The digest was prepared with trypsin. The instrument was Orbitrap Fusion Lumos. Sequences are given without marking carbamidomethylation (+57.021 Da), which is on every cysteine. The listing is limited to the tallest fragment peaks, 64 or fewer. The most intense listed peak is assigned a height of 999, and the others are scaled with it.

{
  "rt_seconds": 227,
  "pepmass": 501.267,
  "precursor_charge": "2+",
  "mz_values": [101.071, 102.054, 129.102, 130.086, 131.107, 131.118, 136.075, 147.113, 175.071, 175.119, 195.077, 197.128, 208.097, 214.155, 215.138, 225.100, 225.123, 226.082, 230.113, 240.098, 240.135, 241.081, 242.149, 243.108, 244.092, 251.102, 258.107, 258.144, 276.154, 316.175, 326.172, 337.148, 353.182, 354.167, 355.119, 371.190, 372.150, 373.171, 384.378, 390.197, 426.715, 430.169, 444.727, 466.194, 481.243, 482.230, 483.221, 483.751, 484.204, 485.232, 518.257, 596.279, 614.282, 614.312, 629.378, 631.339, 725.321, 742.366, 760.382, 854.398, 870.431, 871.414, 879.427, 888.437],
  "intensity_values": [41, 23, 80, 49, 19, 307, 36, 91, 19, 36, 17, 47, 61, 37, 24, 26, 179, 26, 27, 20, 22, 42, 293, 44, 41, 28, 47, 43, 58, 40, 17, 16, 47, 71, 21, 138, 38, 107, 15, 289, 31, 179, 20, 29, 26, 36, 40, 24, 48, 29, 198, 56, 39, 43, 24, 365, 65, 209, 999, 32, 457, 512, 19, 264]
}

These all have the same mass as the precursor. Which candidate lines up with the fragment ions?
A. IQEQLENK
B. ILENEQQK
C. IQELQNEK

Answer: C
Ion types: b and y; matched: 9 for A, 3 for B and 11 for C.

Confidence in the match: very high, 99%
Explained peaks:
101.071	imm. Q
102.054	imm. E
129.102	y1-H2O
130.086	y1-NH3
147.113	y1
214.155	a2
225.123	b2-NH3
226.082	int(NE-H2O)
230.113	int(QE-CO)
240.098	int(QE-H2O)
242.149	b2
243.108	int(QN)
244.092	int(NE)
258.107	int(QE)
258.144	y2-H2O
276.154	y2
316.175	y5(2+)
353.182	b3-H2O
354.167	b3-NH3
371.190	b3
372.150	int(QNE)
373.171	y3-NH3
390.197	y3
444.727	y7(2+)
485.232	int(ELQN)
518.257	y4
614.312	y5-NH3
631.339	y5
742.366	y6-H2O
760.382	y6
870.431	y7-H2O
871.414	y7-NH3
888.437	y7